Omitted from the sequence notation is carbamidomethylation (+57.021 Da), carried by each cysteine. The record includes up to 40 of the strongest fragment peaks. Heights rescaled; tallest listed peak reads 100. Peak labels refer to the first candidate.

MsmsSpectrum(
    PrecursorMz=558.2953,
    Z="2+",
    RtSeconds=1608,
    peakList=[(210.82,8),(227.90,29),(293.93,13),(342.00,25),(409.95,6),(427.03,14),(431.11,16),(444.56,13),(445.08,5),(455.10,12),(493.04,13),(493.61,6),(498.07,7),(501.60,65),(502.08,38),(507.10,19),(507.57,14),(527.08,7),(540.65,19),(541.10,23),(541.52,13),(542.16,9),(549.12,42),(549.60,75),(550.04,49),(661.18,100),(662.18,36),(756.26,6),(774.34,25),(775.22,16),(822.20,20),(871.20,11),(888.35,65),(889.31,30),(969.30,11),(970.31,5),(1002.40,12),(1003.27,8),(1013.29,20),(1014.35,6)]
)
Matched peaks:
293.93	y2
431.11	y3
661.18	y5
774.34	y6
888.35	y7
444.56	y7 2+
1002.40	y8
501.60	y8 2+
227.90	b2
342.00	b3
455.10	b4
822.20	b7
969.30	b8
756.26	y6-H2O
871.20	y7-NH3
210.82	b2-NH3
549.60	precursor-H2O 2+
550.04	precursor-NH3 2+
662.18	y5 M+1
775.22	y6 M+1
889.31	y7 M+1
970.31	b8 M+1
1003.27	y8 M+1
Sequence: INNLTEHFK
Conf.: 99%
Calculated mass: 1114.5771 Da
Matched intensity: 71%
Cleavages seen: 7 of 8
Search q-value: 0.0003
Source protein: Small ribosomal subunit protein uS15 (rpsO, B5ZW25)
Residues: 36-44
Neutral mass: 1114.576 Da
Stretches of unproven order: T5-E6

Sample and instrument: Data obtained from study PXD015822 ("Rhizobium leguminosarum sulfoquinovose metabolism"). The sample under study is from Rhizobium cf. leguminosarum. Recorded for this sample: material: whole cell lysate; treatment: sulfoquinovose. The digesting enzyme was trypsin. The mass spectrometer used was LTQ Orbitrap Elite, with CID as the fragmentation method. Low-resolution MS/MS; allow 0.5 m/z on fragment masses.